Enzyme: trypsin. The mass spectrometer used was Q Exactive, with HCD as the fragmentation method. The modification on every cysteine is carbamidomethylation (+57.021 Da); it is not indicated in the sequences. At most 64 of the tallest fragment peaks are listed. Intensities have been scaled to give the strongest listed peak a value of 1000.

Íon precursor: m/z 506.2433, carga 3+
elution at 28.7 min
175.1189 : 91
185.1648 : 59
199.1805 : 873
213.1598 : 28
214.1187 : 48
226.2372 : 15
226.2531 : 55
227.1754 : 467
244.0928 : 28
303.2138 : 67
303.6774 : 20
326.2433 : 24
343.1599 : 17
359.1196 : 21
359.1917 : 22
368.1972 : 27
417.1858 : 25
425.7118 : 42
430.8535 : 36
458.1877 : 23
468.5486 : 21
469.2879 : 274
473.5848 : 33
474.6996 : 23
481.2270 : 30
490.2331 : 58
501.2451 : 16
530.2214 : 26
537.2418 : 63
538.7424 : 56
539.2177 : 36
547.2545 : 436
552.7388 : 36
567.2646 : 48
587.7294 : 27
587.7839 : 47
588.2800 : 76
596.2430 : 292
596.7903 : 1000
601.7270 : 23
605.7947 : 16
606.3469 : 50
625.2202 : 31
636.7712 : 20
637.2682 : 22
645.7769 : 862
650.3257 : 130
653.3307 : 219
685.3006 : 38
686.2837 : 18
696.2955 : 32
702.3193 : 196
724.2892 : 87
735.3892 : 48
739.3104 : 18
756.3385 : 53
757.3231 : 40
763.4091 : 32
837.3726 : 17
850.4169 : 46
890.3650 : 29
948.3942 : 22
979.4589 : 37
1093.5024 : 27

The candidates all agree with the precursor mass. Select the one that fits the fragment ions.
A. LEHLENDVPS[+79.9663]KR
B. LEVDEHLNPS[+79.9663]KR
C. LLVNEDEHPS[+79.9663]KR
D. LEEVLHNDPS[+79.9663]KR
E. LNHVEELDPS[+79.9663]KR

Answer: C
The number of matched b and y ions is 4 for A, 4 for B, 12 for C, 4 for D and 4 for E.

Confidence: secure
Fragment annotation:
175.1189 → y1
303.2138 → y2
567.2646 → y4
417.1858 → y6^2
948.3942 → y7
474.6996 → y7^2
539.2177 → y8^2
596.2430 → y9^2
645.7769 → y10^2
430.8535 → y10^3
702.3193 → y11^2
468.5486 → y11^3
227.1754 → b2
326.2433 → b3
469.2879 → y4-H3PO4
606.3469 → y5-H3PO4
303.6774 → y5-H3PO4^2
735.3892 → y6-H3PO4
368.1972 → y6-H3PO4^2
850.4169 → y7-H3PO4
425.7118 → y7-H3PO4^2
979.4589 → y8-H3PO4
490.2331 → y8-H3PO4^2
530.2214 → y8-H2O^2
1093.5024 → y9-H3PO4
547.2545 → y9-H3PO4^2
587.7294 → y9-NH3^2
596.7903 → y10-H3PO4^2
636.7712 → y10-H2O^2
637.2682 → y10-NH3^2
653.3307 → y11-H3PO4^2
199.1805 → a2
473.5848 → prec-H3PO4^3
185.1648 → int(LV-CO)
213.1598 → int(LV)
214.1187 → int(VN)
244.0928 → int(NE)
343.1599 → int(VNE)
359.1196 → int(NED)
458.1877 → int(VNED)